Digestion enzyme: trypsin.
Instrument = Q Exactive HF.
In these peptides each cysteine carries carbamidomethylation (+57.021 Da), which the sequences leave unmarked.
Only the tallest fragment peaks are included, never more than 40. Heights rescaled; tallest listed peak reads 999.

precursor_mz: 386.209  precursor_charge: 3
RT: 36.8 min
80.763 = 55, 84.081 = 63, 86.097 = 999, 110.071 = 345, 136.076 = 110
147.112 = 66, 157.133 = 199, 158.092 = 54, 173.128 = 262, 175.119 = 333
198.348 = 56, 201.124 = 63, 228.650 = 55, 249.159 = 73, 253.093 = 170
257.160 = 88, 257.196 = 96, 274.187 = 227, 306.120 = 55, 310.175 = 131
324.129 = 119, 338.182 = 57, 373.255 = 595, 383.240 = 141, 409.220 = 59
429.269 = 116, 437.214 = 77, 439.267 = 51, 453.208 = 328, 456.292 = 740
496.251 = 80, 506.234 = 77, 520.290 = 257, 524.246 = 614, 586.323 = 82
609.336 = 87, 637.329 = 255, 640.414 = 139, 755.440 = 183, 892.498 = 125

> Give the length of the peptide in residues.
It has 10 residues.

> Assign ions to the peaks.
86.097: immonium L/I; 456.292: y4-CH4SO; 524.246: b5; 373.255: y3; 110.071: immonium H; 175.119: y1; 453.208: b4; 173.128: a2; 520.290: y4; 637.329: b6; 274.187: y2; 755.440: y7-CH4SO; 253.093: internal HD; 640.414: y6-CH4SO; 892.498: y8-CH4SO; 324.129: internal HDA; 257.160: y2-NH3; 609.336: a6; 496.251: a5; 506.234: b5-H2O; 437.214: internal LHDA; 201.124: b2; 338.182: b3; 158.092: y1-NH3

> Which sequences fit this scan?
- SLHDAIM[+15.9949]VVR: confident

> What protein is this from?
T-complex protein 1 subunit eta (A0A3Q0KPW4), residues 389 to 398.

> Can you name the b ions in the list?
b2, b3, b4, b5 and b6.

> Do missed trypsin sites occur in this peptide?
No.